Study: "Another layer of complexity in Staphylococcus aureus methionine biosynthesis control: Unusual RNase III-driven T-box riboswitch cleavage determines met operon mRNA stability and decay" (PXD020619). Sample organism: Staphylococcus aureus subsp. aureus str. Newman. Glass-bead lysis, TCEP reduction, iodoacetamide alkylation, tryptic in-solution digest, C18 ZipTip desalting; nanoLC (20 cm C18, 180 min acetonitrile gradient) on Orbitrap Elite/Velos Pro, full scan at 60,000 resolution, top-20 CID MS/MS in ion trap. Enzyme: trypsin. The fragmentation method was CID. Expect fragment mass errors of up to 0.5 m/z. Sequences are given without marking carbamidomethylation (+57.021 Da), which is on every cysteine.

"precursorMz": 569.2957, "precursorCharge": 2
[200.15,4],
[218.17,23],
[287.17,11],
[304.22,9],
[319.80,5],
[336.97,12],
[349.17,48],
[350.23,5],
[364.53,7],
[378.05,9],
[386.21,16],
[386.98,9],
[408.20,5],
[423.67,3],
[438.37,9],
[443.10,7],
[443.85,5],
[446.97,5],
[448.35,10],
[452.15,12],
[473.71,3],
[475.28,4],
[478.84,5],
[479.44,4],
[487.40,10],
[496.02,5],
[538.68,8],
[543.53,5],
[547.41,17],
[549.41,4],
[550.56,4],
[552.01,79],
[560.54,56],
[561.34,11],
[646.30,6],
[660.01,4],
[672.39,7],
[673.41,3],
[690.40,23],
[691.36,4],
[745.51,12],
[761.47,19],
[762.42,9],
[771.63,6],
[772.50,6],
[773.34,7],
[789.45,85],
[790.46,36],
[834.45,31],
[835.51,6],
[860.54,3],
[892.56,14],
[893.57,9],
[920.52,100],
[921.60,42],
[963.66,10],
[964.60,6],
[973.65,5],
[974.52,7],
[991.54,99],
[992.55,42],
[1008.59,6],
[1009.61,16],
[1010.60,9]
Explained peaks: b8+ = 920.52; b9+ = 991.54; b7+ = 789.45; precursor-H2O++ = 560.54; y3+ = 349.17; b8+ M+1 = 921.60; b9+ M+1 = 992.55; b7+ M+1 = 790.46; y8+ = 834.45; b6+ = 690.40; y2+ = 218.17; a7+ = 761.47; b2-NH3+ = 287.17; y4+ = 448.35; b2+ = 304.22; b6-H2O+ = 672.39; b9-NH3+ = 974.52; b7-NH3+ = 772.50; y6-NH3+ = 646.30; y8+ M+1 = 835.51; y3+ M+1 = 350.23; b6+ M+1 = 691.36; y5+ = 549.41; y2-H2O+ = 200.15; b4+ = 475.28
Matches:
  FRGNNTVMAK - 99%
Elemental formula: C48H80N16O14S | Mass error: +0.7 ppm | Explained intensity: 65% | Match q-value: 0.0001 | Protein: DNA-directed RNA polymerase subunit beta (rpoB, A6QEJ4) | Position in protein: 595-604 | Taxon: Staphylococcus aureus | Observed mass: 1136.577 Da